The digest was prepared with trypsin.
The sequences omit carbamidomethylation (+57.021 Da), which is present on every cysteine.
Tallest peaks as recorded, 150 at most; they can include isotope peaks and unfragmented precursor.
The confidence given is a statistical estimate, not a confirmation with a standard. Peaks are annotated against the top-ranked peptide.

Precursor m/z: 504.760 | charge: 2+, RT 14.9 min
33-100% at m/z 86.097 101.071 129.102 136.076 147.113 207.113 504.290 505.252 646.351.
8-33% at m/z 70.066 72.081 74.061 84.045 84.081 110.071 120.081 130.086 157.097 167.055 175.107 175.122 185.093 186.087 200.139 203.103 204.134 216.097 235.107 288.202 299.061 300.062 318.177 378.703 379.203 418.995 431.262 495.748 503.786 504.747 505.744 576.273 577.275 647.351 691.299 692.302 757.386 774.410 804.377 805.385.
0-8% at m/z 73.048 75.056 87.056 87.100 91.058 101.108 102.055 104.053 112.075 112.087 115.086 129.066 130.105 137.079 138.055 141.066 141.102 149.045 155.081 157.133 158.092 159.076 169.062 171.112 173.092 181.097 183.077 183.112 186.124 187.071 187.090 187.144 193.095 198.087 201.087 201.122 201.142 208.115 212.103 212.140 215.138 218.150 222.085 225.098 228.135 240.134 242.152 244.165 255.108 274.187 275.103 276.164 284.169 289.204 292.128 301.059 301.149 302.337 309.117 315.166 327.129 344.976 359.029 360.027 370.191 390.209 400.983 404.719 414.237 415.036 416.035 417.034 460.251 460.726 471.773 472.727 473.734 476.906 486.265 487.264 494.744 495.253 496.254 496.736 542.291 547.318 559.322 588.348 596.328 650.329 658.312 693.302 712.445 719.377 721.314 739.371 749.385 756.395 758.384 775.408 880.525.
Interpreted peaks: 84.045 [imm. Q-NH3], 84.081 [imm. K-NH3], 86.097 [imm. L/I], 87.056 [imm. N], 87.100 [imm. L/I isotope], 101.071 [imm. Q], 101.108 [imm. K], 129.102 [y1-H2O], 130.086 [y1-NH3], 130.105 [y1-H2O isotope], 136.076 [imm. Y], 137.079 [imm. Y isotope], 147.113 [y1], 186.124 [y2-H2O], 198.087 [internal-QS-H2O], 200.139 [internal-IN-CO], 201.142 [internal-IN-CO isotope], 204.134 [y2], 207.113 [a2], 208.115 [a2 isotope], 216.097 [internal-QS], 228.135 [internal-IN], 235.107 [b2], 242.152 [internal-QI], 292.128 [internal-YQ], 301.149 [y3-NH3], 315.166 [y6-NH3^2], 318.177 [y3], 378.703 [y7-H2O^2], 379.203 [y7-H2O^2 isotope], 414.237 [y4-NH3], 431.262 [y4], 460.726 [y8-NH3^2], 542.291 [y5-NH3], 559.322 [y5], 646.351 [y6], 647.351 [y6 isotope], 756.395 [y7-H2O], 757.386 [y7-NH3], 758.384 [y7-NH3 isotope], 774.410 [y7], 775.408 [y7 isotope]
Likeliest peptide: AYQSQINGK
Assignment confidence: near certain, 99%
Elemental formula: C43H69N13O15
Theoretical neutral mass: 1007.5036 Da
Explained intensity: 50%
Bond coverage: 7 of 8
Neutral mass: 1007.505 Da